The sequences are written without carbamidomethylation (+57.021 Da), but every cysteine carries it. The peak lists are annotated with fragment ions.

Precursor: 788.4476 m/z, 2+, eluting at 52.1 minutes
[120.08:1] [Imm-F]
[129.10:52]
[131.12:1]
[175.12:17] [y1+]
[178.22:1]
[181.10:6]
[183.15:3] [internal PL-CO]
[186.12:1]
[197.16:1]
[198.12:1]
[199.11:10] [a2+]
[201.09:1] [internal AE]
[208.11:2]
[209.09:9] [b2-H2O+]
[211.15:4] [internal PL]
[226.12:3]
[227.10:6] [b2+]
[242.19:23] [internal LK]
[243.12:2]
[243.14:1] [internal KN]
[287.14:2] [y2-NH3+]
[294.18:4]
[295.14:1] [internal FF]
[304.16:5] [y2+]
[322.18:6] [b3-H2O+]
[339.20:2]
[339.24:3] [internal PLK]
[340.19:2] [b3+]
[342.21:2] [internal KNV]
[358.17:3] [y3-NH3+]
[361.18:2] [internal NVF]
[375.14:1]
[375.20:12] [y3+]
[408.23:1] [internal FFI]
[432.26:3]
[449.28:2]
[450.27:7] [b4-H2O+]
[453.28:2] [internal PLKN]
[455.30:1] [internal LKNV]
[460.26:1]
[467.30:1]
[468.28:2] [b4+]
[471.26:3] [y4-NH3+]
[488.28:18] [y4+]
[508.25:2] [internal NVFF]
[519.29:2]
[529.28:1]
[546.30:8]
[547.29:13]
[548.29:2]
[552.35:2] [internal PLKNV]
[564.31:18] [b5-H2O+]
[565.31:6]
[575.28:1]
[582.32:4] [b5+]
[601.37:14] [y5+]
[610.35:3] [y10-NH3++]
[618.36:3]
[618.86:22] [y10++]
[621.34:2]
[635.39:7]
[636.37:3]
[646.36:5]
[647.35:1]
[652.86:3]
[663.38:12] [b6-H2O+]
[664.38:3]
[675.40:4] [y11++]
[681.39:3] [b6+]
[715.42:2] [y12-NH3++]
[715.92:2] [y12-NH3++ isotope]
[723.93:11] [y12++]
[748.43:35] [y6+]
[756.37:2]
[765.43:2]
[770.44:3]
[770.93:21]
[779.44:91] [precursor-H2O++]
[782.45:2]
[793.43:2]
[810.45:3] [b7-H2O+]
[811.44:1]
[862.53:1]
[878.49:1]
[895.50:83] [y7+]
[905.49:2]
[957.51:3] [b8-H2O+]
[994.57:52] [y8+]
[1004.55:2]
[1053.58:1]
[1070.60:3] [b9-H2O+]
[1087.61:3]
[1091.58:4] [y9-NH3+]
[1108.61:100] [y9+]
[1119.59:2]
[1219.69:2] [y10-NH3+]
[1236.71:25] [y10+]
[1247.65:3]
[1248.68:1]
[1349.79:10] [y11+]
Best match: EPLKNVFFILAER [0.99]
Modified residues: none
Theoretical neutral mass: 1574.8821 Da
Precursor mass error: -0.9 ppm
Bonds covered: 12 of 12
Residues whose order the peaks leave open: none

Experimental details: Sample conditions: run type: standard. MS2 fragmentation method: HCD. The sample consists of synthetic peptides.